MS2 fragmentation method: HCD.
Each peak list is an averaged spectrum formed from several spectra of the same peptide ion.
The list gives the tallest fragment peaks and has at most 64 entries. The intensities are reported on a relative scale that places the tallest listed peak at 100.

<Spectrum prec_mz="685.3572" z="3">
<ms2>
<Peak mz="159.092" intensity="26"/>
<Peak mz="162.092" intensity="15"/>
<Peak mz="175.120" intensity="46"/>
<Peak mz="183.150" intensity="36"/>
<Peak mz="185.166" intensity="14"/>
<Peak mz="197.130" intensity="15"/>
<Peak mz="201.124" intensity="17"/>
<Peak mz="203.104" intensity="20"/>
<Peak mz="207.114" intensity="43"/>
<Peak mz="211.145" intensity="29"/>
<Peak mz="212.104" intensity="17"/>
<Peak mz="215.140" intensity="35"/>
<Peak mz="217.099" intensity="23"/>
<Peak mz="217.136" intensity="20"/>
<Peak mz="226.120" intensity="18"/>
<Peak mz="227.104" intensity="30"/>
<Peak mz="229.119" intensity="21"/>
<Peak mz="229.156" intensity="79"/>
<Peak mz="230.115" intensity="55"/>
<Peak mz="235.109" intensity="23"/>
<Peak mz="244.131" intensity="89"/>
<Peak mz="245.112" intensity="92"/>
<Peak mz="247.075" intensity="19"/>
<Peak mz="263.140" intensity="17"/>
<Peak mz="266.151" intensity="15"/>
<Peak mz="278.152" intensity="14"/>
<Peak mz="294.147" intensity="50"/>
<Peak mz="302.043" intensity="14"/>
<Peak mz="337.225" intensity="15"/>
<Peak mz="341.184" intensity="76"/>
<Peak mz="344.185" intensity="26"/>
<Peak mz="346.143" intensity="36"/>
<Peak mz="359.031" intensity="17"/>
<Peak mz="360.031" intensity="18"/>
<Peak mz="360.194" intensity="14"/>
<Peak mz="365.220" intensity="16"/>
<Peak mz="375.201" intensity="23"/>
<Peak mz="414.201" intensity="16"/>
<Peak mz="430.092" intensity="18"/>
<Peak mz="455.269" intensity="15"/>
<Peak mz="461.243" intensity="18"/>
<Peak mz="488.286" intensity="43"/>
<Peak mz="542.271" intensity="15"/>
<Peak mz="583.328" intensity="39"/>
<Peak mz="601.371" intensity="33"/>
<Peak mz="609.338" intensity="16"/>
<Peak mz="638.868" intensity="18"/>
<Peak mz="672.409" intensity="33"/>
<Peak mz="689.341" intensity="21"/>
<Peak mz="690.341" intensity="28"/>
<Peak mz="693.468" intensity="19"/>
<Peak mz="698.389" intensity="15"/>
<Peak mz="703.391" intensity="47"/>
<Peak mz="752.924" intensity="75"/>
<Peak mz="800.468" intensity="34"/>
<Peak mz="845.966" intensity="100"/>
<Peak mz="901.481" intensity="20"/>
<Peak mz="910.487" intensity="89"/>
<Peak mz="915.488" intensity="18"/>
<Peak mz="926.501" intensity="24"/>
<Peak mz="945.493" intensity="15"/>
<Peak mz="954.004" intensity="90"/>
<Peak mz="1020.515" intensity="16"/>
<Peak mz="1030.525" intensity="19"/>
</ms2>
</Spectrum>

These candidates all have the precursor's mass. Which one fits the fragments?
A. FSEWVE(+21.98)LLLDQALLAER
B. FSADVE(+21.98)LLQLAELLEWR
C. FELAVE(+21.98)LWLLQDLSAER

It's A: FSEWVE(+21.98)LLLDQALLAER. b and y ions that find a matching peak: 13 for A, 4 for B and 5 for C.

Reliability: 99%
Identified fragments:
159.092  imm. W
175.120  y_1
201.124  internal-LD-CO
207.114  a_2
217.099  b_2-H2O
229.119  internal-LD
235.109  b_2
346.143  b_3-H2O
375.201  y_3
488.286  y_4
601.371  y_5
672.409  y_6
703.391  y_12²⁺
752.924  y_13²⁺
800.468  y_7
845.966  y_14²⁺
901.481  y_15-H2O²⁺
910.487  y_15²⁺
915.488  y_8
945.493  y_16-NH3²⁺
954.004  y_16²⁺